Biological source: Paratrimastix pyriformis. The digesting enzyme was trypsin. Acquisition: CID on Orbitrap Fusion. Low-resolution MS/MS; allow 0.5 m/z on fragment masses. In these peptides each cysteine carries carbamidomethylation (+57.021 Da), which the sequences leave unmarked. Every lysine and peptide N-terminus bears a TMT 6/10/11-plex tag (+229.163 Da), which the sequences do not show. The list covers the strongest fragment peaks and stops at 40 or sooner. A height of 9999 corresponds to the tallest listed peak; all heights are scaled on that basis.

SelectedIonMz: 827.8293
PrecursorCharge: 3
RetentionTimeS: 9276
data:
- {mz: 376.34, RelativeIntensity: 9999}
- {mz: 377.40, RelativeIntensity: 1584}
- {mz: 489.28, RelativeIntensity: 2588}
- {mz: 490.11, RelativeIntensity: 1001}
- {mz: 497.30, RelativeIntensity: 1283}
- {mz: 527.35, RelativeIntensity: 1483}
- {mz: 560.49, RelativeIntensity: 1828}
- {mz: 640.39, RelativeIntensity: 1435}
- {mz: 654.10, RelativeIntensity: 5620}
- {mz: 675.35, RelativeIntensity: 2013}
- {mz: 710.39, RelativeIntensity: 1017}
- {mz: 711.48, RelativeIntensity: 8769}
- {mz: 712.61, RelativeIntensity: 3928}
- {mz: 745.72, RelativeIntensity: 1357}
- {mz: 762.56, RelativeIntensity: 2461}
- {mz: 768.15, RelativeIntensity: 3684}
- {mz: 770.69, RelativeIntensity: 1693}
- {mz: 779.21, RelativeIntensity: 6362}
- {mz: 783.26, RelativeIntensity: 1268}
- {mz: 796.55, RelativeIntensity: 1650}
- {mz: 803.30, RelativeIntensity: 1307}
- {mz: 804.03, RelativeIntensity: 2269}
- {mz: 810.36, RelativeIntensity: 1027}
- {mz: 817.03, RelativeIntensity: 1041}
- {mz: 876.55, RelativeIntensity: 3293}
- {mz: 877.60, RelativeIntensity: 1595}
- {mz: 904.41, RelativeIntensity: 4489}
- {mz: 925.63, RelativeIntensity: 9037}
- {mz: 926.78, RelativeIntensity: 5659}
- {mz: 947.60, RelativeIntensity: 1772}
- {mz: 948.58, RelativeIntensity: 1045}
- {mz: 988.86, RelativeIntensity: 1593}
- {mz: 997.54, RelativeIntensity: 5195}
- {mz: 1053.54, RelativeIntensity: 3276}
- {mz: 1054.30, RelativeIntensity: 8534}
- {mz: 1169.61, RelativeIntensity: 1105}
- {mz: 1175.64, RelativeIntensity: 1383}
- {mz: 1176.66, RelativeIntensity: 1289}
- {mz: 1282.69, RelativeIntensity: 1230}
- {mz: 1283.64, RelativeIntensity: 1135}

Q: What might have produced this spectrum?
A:
1. ALILAITPGNIDLANSDAIK | high

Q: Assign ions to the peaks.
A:
ion	m/z
y1	376.34
y1 M+1	377.40
y2	489.28
y2 M+1	490.11
b3	527.35
y3	560.49
b4	640.39
b11²⁺	654.10
y4	675.35
b5 or b12²⁺	711.48
y5	762.56
b13²⁺	768.15
y13²⁺	779.21
y6	876.55
y6 M+1	877.60
b16²⁺	904.41
b7	925.63
b7 M+1	926.78
y7	947.60
y7 M+1	948.58
b18²⁺	997.54
b19²⁺	1053.54
y9	1175.64
y9 M+1	1176.66

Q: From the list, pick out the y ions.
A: y1, y2, y3, y4, y5, y6, y7, y9 and y13.

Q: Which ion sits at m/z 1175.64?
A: Identity of m/z 1175.64: y9 - the last 9 residues (DLANSDAIK), charge 1+.